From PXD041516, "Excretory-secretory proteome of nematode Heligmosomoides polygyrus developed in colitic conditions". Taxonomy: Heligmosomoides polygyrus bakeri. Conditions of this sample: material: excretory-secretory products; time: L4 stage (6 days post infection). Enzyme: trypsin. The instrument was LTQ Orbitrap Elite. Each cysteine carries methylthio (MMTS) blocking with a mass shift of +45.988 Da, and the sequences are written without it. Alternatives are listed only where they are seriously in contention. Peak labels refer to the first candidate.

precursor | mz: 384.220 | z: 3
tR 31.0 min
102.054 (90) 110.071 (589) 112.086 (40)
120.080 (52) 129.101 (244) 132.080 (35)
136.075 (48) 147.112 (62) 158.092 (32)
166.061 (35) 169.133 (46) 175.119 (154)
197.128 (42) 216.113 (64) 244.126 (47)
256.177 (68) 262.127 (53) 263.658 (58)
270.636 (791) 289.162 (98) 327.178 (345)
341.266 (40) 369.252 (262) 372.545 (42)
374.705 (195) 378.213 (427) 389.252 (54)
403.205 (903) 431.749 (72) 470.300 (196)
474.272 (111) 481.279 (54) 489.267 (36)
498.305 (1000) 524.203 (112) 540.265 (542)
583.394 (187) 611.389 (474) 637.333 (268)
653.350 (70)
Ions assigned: b(4) = 498.305 | y(3) = 403.205 | y(4)^2 = 270.636 | imm(H) = 110.071 | y(4) = 540.265 | b(5) = 611.389 | p-H2O^3 = 378.213 | y(5)^2 = 327.178 | a(5) = 583.394 | y(1) = 175.119 | y(2) = 289.162 | imm(E) = 102.054 | b(7)^2 = 431.749 | y(5) = 653.350 | b(2) = 256.177 | b(4)-NH3 = 481.279 | b(2)-NH3^2 = 120.080 | a(3) = 341.266 | imm(R-NH3) = 112.086 | y(8)-NH3^2 = 489.267 | y(1)-NH3 = 158.092
Sequence: RVLEIHNNR - 0.99
Formula: C48H83N19O14
Theoretical neutral mass: 1149.6367 Da
Bonds covered: 6 of 8
Precursor neutral mass: 1149.638 Da
Order not shown by the fragments: R1-V2, L3-E4